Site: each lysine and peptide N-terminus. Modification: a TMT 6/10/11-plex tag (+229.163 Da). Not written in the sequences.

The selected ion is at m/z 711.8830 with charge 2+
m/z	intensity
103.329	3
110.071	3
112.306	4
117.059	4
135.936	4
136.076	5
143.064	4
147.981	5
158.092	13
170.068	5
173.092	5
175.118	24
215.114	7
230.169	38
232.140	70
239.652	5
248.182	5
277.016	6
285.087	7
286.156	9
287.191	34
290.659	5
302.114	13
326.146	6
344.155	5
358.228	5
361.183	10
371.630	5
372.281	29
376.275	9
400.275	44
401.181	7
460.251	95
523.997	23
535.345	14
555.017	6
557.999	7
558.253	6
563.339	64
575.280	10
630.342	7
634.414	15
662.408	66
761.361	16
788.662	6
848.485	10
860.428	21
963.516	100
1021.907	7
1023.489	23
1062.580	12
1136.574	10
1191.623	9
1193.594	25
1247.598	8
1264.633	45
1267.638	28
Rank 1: GIYVWDVEGR [very high, 99%]
Modified residues: only the fixed ones; Molecular formula: C63[13C]4H100N15[15N]O18; Calculated mass: 1421.7506 Da; Error: +0.6 ppm; Intensity explained: 75%; Backbone bonds with an ion: 9 of 9; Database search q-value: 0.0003; Order taken from the database: none
Peak labels: 136.076 imm(Y), 158.092 y1-NH3, 175.118 y1, 215.114 y2-NH3, 230.169 cleaved tag, 232.140 y2, 286.156 int. VW, 287.191 b1, 302.114 int. WD, 344.155 y3-NH3, 361.183 y3, 372.281 a2, 400.275 b2, 401.181 int. VWD, 460.251 y4, 535.345 a3, 558.253 y5-NH3, 563.339 b3, 575.280 y5, 634.414 a4, 662.408 b4, 761.361 y6, 848.485 b5, 860.428 y7, 963.516 b6, 1023.489 y8, 1062.580 b7, 1136.574 y9, 1191.623 b8

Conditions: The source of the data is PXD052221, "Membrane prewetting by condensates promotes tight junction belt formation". Species: Canis lupus familiaris. Time-resolved APEX2 proximity proteomics of ZO-1 in MDCK-II cells after a calcium switch, to follow how tight junction composition changes during belt assembly. Samples are compared with the calcium-depleted state (time zero) using TMT10plex labelling. Recorded for this sample: strain: MDCK-II. Digestion of the proteins employed trypsin. Spectra from Orbitrap Fusion Lumos.